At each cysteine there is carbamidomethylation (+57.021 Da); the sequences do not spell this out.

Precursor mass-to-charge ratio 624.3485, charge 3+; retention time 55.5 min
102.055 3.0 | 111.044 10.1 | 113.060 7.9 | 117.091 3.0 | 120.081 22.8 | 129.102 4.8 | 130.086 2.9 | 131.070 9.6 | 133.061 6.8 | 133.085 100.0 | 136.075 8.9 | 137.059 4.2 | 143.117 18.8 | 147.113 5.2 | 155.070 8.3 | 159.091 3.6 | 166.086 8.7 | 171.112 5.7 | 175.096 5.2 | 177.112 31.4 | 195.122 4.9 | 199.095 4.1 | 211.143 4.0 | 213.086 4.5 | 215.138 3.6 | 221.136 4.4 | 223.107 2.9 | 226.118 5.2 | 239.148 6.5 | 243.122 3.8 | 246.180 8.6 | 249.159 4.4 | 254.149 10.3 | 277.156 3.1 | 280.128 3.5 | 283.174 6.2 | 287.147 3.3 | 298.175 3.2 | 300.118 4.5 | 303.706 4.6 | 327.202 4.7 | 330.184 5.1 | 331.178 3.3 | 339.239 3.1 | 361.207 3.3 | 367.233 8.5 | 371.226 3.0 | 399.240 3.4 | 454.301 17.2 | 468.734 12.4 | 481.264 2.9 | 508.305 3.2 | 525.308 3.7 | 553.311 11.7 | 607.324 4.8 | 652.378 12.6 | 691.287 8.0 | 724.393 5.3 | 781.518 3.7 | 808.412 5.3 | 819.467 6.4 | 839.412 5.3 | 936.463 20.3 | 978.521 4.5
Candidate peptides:
1) GLPGVLWVLPDSYIDVK [0.90]
Elemental formula: C90H139N19O24 | Calculated monoisotopic mass: 1870.0240 Da | Error: -0.2 ppm | Matched intensity: 19% | Observed mass: 1870.024 Da | Stretches of unproven order: G1-L2, P3-L9, D11-I14
Ions assigned: y(1)-H2O (129.102); y(1)-NH3 (130.086); imm Y (136.075); a(2) (143.117); y(1) (147.113); imm W (159.091); b(2) (171.112); y(2) (246.180); y(3) (361.207); y(8)^2+ (468.734); y(7) (839.412); y(8) (936.463)

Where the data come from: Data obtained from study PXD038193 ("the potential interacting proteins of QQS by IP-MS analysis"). The sample was obtained from Arabidopsis thaliana. The sample: material: anthers; time: flower stage 12-15; genotype: QQS overexpression (35S:QQS-Flag); extract: anti-FLAG immunoprecipitation. Proteolysis: trypsin. Recorded with HCD fragmentation (instrument: LTQ).